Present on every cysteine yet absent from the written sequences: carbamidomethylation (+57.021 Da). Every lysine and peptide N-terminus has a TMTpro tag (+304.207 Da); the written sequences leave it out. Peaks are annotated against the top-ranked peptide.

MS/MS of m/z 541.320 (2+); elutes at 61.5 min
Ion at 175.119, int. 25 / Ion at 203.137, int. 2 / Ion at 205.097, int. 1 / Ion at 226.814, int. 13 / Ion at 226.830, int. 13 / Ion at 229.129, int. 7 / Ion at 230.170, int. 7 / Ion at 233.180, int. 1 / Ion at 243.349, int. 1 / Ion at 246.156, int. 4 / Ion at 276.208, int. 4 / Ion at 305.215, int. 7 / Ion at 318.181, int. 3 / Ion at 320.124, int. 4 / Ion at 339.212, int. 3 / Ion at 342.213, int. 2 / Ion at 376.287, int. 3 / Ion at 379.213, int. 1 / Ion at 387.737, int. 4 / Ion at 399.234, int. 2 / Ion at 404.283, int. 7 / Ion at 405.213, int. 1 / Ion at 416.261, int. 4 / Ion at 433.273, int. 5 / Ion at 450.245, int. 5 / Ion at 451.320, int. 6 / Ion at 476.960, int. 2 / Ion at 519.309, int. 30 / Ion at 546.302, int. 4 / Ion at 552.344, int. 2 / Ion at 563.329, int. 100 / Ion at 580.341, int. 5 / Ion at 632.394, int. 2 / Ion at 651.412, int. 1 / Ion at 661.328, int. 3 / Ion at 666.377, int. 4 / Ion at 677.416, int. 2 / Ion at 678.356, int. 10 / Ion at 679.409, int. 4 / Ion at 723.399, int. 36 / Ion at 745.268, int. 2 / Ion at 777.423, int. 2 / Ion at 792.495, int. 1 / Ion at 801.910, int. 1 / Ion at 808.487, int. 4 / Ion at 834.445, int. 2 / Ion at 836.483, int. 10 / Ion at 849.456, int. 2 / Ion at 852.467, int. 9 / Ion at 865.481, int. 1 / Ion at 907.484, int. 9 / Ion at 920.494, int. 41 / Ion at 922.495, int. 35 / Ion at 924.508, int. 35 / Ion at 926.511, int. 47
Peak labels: y1 +R (175.119) | y2 +A (246.156) | y4 +GI (416.261) | y5 +F (563.329) | y6 +D (678.356) | b1 +V (404.283) | b2 +D (519.309) | b3 +F (666.377) | b4 +G (723.399) | b5 +I (836.483) | y2-NH3 (229.129) | y3-NH3 (342.213) | y4-NH3 (399.234) | y5-NH3 (546.302) | y6-NH3 (661.328) | a1 (376.287) | a5 (808.487) | FG internal (205.097) | FGI internal (318.181) | DFG internal (320.124) | cleaved tag (305.215)
Candidates:
  VDFGIAR, 0.99
Mods: only the fixed ones; Elemental formula: C43[13C]7H81N11[15N]2O13; Theoretical neutral mass: 1080.6252 Da; Explained intensity: 50%; Bonds covered: 6 of 6; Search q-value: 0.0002; Taxon: Bdellovibrio bacteriovorus; Neutral mass: 1080.625 Da; Stretches of unproven order: none

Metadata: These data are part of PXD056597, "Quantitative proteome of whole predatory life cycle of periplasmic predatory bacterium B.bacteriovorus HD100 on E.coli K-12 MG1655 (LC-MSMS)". This one is from Bdellovibrio bacteriovorus HD100. Sample details: strain: HD100 and K-12 MG1655; material: cell pellet; genotype: wild type; medium: Ca/HEPES buffer. Proteolysis: trypsin. Instrument: Orbitrap Fusion Lumos.